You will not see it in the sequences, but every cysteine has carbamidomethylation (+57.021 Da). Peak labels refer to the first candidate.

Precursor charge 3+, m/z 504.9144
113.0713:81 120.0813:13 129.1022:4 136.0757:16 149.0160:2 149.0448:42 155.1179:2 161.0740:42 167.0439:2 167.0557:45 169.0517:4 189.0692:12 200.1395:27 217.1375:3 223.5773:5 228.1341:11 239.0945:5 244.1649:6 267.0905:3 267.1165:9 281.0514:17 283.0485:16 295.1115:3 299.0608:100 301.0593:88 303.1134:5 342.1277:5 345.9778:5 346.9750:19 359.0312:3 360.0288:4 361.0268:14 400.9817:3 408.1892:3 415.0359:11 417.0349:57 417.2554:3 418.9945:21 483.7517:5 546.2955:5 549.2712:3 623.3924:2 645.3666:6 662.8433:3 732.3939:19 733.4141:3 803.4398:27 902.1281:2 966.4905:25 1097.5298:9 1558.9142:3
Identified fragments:
y1-18	129.1022
imm. Y	136.0757
a2	161.0740
b2	189.0692
b3	303.1134
y3	417.2554
y8^2	483.7517
y4	546.2955
y9^2	549.2712
y5	645.3666
y11^2	662.8433
y6	732.3939
y7	803.4398
y8	966.4905
y9	1097.5298
ID: GMNLMYASVENRK (almost certain)
Formula: C63H105N19O20S2
Theoretical neutral mass: 1511.7225 Da
Precursor error: -0.7 ppm
Explained intensity: 22%
Cleavages seen: 9 of 12
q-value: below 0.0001

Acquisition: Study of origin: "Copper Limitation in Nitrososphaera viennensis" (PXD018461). The sample derives from Nitrososphaera viennensis EN76. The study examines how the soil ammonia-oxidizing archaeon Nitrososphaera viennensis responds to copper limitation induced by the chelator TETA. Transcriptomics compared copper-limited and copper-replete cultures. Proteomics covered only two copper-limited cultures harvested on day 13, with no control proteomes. The enzyme used for digestion was trypsin. The experiment used Q Exactive Plus as its mass spectrometer. Note that fragments of known charge are reported as if singly charged.